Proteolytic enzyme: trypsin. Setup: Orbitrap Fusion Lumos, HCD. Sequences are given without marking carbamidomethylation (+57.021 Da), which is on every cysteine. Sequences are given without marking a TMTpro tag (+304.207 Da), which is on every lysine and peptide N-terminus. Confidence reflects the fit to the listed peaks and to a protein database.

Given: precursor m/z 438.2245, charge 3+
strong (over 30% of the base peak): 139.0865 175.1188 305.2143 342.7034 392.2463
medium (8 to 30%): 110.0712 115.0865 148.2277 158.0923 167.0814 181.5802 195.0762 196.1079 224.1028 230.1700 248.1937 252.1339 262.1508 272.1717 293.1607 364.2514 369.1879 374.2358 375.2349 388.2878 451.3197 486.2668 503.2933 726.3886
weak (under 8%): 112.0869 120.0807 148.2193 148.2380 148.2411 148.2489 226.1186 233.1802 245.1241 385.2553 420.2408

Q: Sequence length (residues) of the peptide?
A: 9 residues.

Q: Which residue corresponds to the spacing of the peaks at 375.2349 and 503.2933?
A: The step is 128.0584; glutamine (Q) has residue mass 128.0586 and matches it.

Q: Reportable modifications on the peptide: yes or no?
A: Yes - phosphorylation on S4.

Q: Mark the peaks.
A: y1 +R at 175.12, y2 +S at 262.15, y3 +L at 375.23, y4 +Q at 503.29, b1 +S at 392.25, y1-NH3 at 158.09, y2-NH3 at 245.12, y4-NH3 at 486.27, y7-H3PO4 at 726.39, a1 at 364.25, immonium R-NH3 at 112.09, intact tag at 305.21

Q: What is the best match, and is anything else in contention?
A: SPGS(+79.97)PQLSR - 99%

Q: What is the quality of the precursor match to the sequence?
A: Theoretical m/z = 438.2242, thus error = +0.6 ppm.